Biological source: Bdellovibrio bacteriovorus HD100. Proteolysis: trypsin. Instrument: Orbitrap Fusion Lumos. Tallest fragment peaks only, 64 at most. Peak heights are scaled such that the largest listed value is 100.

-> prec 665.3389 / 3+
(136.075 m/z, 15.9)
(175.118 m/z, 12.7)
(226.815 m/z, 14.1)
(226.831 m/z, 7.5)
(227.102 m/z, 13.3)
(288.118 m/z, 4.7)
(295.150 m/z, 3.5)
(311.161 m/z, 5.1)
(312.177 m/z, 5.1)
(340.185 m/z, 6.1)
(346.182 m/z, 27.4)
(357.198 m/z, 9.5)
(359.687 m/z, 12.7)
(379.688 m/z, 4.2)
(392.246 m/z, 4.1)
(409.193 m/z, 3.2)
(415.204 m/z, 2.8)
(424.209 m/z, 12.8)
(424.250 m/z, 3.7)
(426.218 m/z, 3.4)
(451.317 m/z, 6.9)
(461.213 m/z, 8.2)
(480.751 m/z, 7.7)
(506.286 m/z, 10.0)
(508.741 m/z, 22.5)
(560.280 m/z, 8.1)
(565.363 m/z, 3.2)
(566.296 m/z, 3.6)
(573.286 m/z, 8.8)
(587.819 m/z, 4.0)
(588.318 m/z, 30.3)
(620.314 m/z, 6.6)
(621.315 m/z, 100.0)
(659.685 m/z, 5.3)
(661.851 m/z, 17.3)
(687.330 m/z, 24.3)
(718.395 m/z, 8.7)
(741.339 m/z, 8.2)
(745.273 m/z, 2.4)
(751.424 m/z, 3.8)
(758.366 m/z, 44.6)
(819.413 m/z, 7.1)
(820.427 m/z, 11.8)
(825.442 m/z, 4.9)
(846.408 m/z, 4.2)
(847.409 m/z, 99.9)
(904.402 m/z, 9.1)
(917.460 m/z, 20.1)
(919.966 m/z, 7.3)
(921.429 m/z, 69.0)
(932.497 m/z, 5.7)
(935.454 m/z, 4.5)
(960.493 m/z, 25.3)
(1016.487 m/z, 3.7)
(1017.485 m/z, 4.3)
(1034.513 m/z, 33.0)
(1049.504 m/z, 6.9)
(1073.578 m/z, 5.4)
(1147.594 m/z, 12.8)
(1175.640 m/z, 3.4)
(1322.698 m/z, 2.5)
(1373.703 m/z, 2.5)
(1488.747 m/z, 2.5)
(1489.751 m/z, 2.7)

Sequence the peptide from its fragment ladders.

The uncharged mass of the precursor at m/z 665.3389 (3+) is 1992.995 Da.

Starting from water plus a proton (19.018), the y series reads from the C-terminus:
y1 175.118: +156.100 = R
y2 312.177: +137.059 = H
y3 426.218: +114.041 = N
y4 573.286: +147.068 = F
y5 687.330: +114.044 = N
y6 758.366: +71.036 = A
y7 921.429: +163.063 = Y
y8 1034.513: +113.084 = L/I
y9 1147.594: +113.081 = L/I
y11 1373.703: +226.109 = perhaps E + P (order unknown)
Final y -> MH+: 620.30 = unidentified residues

Here is the b series, read from the N-terminus and starting from a proton (1.007):
b1 392.246: +391.239 = S with the terminal +304.21
b2 506.286: +114.040 = N
b3 621.315: +115.029 = D
b5 847.409: +226.094 = perhaps E + P (order unknown)
b6 960.493: +113.084 = L/I
b7 1073.578: +113.085 = L/I

So far the sequence reads (tmtpro)-SND<gap 226.094>LLYANFNHR, with masses in place of the unread parts. Each L may be isoleucine.

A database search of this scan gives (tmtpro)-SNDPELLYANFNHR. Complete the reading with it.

Gap 226.094 -> PE (226.095)
Its calculated mass is 1992.998 Da, and the precursor gives 1992.995.

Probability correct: 99%
Peak labels: [(621.32, "b_3"), (847.41, "b_5"), (921.43, "y_7"), (758.37, "y_6"), (1034.51, "y_8"), (960.49, "b_6"), (687.33, "y_5"), (136.08, "Imm-Y"), (227.10, "internal PE"), (1147.59, "y_9"), (175.12, "y_1"), (506.29, "b_2"), (904.40, "y_7-NH3"), (573.29, "y_4"), (461.21, "y_7++"), (741.34, "y_6-NH3"), (819.41, "a_5"), (340.19, "internal PEL"), (932.50, "a_6"), (1073.58, "b_7"), (312.18, "y_2"), (1017.49, "y_8-NH3"), (379.69, "y_6++"), (392.25, "b_1"), (295.15, "y_2-NH3"), (426.22, "y_3"), (409.19, "y_3-NH3"), (1373.70, "y_11")]
Probable co-eluting peptide: (tmtpro)-RELGSVNDFIVDGNR [z=3] - y_3 346.18, y_5 560.28, y_7 820.43, y_8 935.45, y_9 1049.50, b_9 1322.70